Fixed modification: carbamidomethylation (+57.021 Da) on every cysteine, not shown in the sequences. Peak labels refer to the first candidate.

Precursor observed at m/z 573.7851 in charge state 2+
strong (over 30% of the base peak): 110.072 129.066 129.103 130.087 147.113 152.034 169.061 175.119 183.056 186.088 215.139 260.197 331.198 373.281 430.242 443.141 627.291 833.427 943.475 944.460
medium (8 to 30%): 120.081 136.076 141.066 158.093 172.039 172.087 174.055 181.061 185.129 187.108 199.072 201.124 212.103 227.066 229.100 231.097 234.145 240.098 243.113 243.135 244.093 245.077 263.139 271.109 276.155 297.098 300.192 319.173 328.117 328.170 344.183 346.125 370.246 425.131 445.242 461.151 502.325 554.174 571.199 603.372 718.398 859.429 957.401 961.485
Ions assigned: 147.113 -> y1+, 260.197 -> y2+, 373.281 -> y3+, 502.325 -> y4+, 603.372 -> y5+, 718.398 -> y6+, 833.427 -> y7+, 961.485 -> y8+, 186.088 -> b2+, 129.103 -> y1-H2O+, 130.087 -> y1-NH3+, 943.475 -> y8-H2O+, 944.460 -> y8-NH3+, 169.061 -> b2-NH3+, 158.093 -> a2+, 328.117 -> int(DTE-H2O), 344.183 -> int(TEL), 346.125 -> int(DTE), 461.151 -> int(DDTE)
Peptide: GQQDDTELLK
Est. probability: 0.99
Lower-ranked matches: none in contention
Modifications: none | Molecular formula: C47H79N13O20 | Calculated mass: 1145.5564 Da | Intensity explained: 43% | Bonds covered: 8 of 9 | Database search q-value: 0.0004 | Precursor neutral mass: 1145.556 Da | Residues the ladder does not order: G1-Q2

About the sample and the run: Species in the dataset: Spodoptera frugiperda and Trichoplusia ni. The sample: strain: Sf21; material: cells; extract: tryptic peptides, high pH reversed-phase prefractionated; method: MaxQuant Andromeda peak list, HCD FTMS. The digesting enzyme was trypsin. The software merged each recognised isotope cluster into one peak at charge 1.